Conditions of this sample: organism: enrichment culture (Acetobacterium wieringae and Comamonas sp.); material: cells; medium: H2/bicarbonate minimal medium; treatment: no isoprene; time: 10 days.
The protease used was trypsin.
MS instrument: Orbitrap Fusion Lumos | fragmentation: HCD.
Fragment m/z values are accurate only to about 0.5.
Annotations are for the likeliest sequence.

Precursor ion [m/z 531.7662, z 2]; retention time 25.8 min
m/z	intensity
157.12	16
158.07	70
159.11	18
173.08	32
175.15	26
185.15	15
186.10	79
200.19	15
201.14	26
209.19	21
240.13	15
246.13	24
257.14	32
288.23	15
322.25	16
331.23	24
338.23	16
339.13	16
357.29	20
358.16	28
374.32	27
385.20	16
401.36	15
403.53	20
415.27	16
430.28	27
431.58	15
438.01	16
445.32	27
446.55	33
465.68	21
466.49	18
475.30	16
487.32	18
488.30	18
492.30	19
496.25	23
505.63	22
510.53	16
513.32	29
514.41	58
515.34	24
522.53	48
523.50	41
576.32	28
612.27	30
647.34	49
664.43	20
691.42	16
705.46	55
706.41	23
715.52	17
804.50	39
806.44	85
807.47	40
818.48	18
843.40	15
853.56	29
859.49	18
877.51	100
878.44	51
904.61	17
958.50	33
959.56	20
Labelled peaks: 246.13 y2 +VK, 374.32 y3 +Q, 445.32 y4 +A, 576.32 y5 +M, 705.46 y6 +E, 806.44 y7 +T, 877.51 y8 +A, 186.10 b2 +NA, 257.14 b3 +A, 358.16 b4 +T, 487.32 b5 +E, 357.29 y3-NH3, 859.49 y8-H2O, 240.13 b3-NH3, 158.07 a2, 522.53 p-H2O 2+, 706.41 y6 isotope, 807.47 y7 isotope, 878.44 y8 isotope
Rank 1: NAATEMAQVK
Reliability: confident, 99%
Error: +0.3 ppm
Matched intensity: 44%
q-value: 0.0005
Order not fixed by the main ion series: N1-A2, V9-K10